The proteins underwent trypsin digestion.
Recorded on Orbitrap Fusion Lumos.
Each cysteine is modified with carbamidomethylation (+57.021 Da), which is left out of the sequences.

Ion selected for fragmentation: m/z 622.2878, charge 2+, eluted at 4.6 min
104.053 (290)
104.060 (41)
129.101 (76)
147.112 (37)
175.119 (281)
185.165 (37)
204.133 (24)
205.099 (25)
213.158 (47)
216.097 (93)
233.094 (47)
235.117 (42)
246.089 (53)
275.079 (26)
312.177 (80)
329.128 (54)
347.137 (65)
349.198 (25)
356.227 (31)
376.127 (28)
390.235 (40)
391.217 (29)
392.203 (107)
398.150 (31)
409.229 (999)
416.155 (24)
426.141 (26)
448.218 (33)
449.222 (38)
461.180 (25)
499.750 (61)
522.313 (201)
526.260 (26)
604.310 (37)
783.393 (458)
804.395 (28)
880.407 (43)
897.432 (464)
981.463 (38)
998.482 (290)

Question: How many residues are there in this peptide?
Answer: Length: 11 residues.

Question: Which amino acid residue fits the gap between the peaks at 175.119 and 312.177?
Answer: Measured gap 137.058 versus residue mass 137.059: a match to histidine (H).

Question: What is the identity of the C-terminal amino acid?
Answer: Arginine, written R.

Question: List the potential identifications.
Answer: GGMTNCTLPHR [99%]

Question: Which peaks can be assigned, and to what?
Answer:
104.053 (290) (imm(M))
104.060 (41) (?)
129.101 (76) (?)
147.112 (37) (?)
175.119 (281) (y1)
185.165 (37) (?)
204.133 (24) (?)
205.099 (25) (MT-CO internal)
213.158 (47) (?)
216.097 (93) (TN internal)
233.094 (47) (MT internal)
235.117 (42) (PH internal)
246.089 (53) (b3)
275.079 (26) (NC internal)
312.177 (80) (y2)
329.128 (54) (b4-H2O)
347.137 (65) (b4)
349.198 (25) (?)
356.227 (31) (?)
376.127 (28) (TNC internal)
390.235 (40) (?)
391.217 (29) (y3-H2O)
392.203 (107) (y6²⁺)
398.150 (31) (?)
409.229 (999) (y3)
416.155 (24) (?)
426.141 (26) (?)
448.218 (33) (?)
449.222 (38) (y7²⁺)
461.180 (25) (b5)
499.750 (61) (?)
522.313 (201) (y4)
526.260 (26) (?)
604.310 (37) (?)
783.393 (458) (y6)
804.395 (28) (?)
880.407 (43) (y7-NH3)
897.432 (464) (y7)
981.463 (38) (y8-NH3)
998.482 (290) (y8)

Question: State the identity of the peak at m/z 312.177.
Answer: The peak at m/z 312.177 comes from y2, that is, the last 2 residues (HR), charge 1+.

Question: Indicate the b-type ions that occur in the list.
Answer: b3, b4 and b5.